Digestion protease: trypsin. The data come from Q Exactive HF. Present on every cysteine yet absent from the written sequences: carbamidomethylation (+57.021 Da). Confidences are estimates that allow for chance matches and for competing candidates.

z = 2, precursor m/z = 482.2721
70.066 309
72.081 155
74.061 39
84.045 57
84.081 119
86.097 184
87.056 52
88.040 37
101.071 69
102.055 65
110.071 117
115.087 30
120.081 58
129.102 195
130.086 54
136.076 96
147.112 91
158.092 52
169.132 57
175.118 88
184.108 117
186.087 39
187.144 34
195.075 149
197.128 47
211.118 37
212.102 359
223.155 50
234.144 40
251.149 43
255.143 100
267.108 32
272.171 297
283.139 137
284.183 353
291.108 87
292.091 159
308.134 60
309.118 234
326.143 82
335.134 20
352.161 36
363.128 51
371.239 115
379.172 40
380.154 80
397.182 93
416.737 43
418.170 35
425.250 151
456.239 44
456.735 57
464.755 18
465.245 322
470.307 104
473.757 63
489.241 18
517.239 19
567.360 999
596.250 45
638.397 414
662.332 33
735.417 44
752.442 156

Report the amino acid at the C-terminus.
R (arginine).

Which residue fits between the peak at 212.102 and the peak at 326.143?
The distance between the peaks is 114.041, which fits the residue mass of asparagine (N), 114.043.

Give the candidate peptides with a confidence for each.
- NPNAPVVPR | 0.99

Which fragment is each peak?
567.360 = y5, 638.397 = y6, 212.102 = b2, 284.183 = y5^2, 70.066 = imm P, 272.171 = y2, 309.118 = b3-NH3, 752.442 = y7, 72.081 = imm V, 425.250 = y8^2, 195.075 = b2-NH3, 283.139 = int PNA, 184.108 = a2, 371.239 = y3, 470.307 = y4, 255.143 = y2-NH3, 397.182 = b4, 175.118 = y1, 326.143 = b3, 380.154 = b4-NH3, 473.757 = p-NH3^2, 308.134 = b3-H2O, 169.132 = int PV-CO, 87.056 = a1, 158.092 = y1-NH3, 197.128 = int PV, 735.417 = y7-NH3, 416.737 = y8-NH3^2, 379.172 = b4-H2O, 186.087 = int NA